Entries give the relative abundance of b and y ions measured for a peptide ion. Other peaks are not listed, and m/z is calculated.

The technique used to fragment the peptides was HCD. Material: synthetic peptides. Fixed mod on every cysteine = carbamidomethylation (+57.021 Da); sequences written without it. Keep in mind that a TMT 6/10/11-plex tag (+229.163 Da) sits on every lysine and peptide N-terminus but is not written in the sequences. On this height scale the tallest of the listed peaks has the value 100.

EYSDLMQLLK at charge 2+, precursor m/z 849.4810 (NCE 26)
359.213 : 43% b1
376.276 : 79% y1
489.360 : 43% y2
522.276 : 21% b2
602.444 : 29% y3
609.308 : 15% b3
670.378 : 4% y9++
724.335 : 100% b4
730.502 : 30% y4
837.419 : 34% b5
861.543 : 28% y5
968.460 : 30% b6
974.627 : 74% y6
1089.654 : 9% y7
1096.518 : 30% b7
1176.686 : 18% y8
1209.602 : 38% b8
1322.686 : 36% b9
1339.749 : 27% y9

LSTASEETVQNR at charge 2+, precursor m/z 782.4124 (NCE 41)
175.119 : 100% y1
289.162 : 23% y2
343.254 : 90% b1
417.220 : 22% y3
430.286 : 56% b2
516.289 : 22% y4
531.334 : 43% b3
602.371 : 58% b4
617.337 : 56% y5
689.403 : 47% b5
746.379 : 39% y6
818.446 : 62% b6
875.422 : 11% y7
947.488 : 61% b7
962.454 : 20% y8
1033.491 : 23% y9
1048.536 : 38% b8
1134.539 : 18% y10
1147.604 : 7% b9
1221.571 : 49% y11
1275.663 : 3% b10

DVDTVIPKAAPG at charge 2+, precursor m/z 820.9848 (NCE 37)
173.092 : 8% y2
244.129 : 2% y3
345.197 : 39% b1
444.266 : 14% b2
559.292 : 73% b3
660.340 : 50% b4
663.905 : 68% b8++
672.424 : 5% y5
699.424 : 87% b9++
734.942 : 76% b10++
759.409 : 88% b5
769.477 : 100% y6
783.469 : 1% b11++
872.493 : 84% b6
882.561 : 15% y7
969.545 : 2% b7
981.629 : 3% y8
1082.677 : 8% y9
1197.704 : 4% y10
1296.772 : 2% y11
1397.840 : 1% b9

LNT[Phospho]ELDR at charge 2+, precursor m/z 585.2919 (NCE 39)
175.119 : 100% y1
290.146 : 8% y2
343.254 : 25% b1
403.230 : 18% y3
457.297 : 17% b2
532.273 : 13% y4
767.354 : 3% b4

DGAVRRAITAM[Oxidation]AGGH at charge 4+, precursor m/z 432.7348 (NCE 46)
156.077 : 100% y1
213.098 : 20% y2
270.120 : 17% y3
295.514 : 13% b6+++
319.193 : 3% b7+++
341.157 : 14% y4
345.197 : 19% b1
356.887 : 1% b8+++
364.716 : 6% b5++
390.570 : 11% b9+++
402.219 : 15% b2
414.249 : 9% b10+++
442.767 : 3% b6++
463.261 : 2% b11+++
473.256 : 20% b3
478.285 : 6% b7++
534.827 : 3% b8++
572.324 : 7% b4
585.351 : 5% b9++
620.870 : 5% b10++
728.425 : 2% b5

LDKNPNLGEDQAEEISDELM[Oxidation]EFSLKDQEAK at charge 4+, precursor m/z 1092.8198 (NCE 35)
343.254 : 11% b1
376.276 : 34% y1
408.273 : 6% b3++
447.313 : 25% y2
458.281 : 36% b2
465.295 : 27% b4++
513.821 : 6% b5++
570.843 : 59% b6++
576.355 : 10% y3
588.853 : 10% y6++
627.385 : 36% b7++
645.395 : 9% y7++
655.895 : 21% b8++
688.911 : 17% y8++
704.414 : 37% y4
720.417 : 29% b9++
762.445 : 16% y9++
777.930 : 100% b10++
815.539 : 6% b3
819.441 : 28% y5
826.967 : 12% y10++
841.959 : 51% b11++
877.478 : 40% b12++
900.484 : 8% y11++
929.582 : 30% b4
941.999 : 45% b13++
957.026 : 6% y12++
1006.520 : 64% b14++
1021.548 : 9% y13++
1063.062 : 17% b15++
1079.061 : 3% y14++
1106.578 : 6% b16++
1122.577 : 19% y15++
1140.678 : 10% b6
1164.092 : 13% b17++
1176.699 : 14% y6
1179.119 : 6% y16++
1228.613 : 12% b18++
1243.641 : 6% y17++
1253.762 : 9% b7
1285.155 : 6% b19++
1289.783 : 7% y7
1308.162 : 5% y18++
1310.783 : 4% b8
1343.680 : 5% y19++
1439.826 : 5% b9
1523.883 : 9% y9
1554.853 : 11% b10
1652.926 : 7% y10

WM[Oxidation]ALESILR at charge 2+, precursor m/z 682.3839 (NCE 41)
175.119 : 100% y1
288.203 : 11% y2
401.287 : 13% y3
416.250 : 37% b1
488.319 : 50% y4
563.285 : 7% b2
617.362 : 8% y5
634.322 : 16% b3
730.446 : 11% y6
747.406 : 7% b4
801.483 : 29% y7
876.449 : 11% b5
963.481 : 14% b6
1076.565 : 2% b7

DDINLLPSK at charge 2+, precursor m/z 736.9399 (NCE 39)
345.197 : 19% b1
376.276 : 24% y1
460.224 : 75% b2
463.308 : 9% y2
560.361 : 100% y3
573.308 : 16% b3
673.445 : 17% y4
687.351 : 55% b4
786.529 : 4% y5
800.435 : 35% b5
900.572 : 3% y6
913.519 : 18% b6
1013.656 : 1% y7

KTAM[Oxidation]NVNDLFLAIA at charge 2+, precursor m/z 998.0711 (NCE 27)
203.139 : 4% y2
274.176 : 1% y3
387.260 : 2% y4
587.428 : 2% b1
617.355 : 3% b7++
674.868 : 42% b8++
731.410 : 50% b9++
804.945 : 88% b10++
861.487 : 83% b11++
897.005 : 100% b12++
953.547 : 16% b13++
1119.660 : 2% b6
1348.729 : 1% b8
1461.814 : 2% b9
1608.882 : 1% b10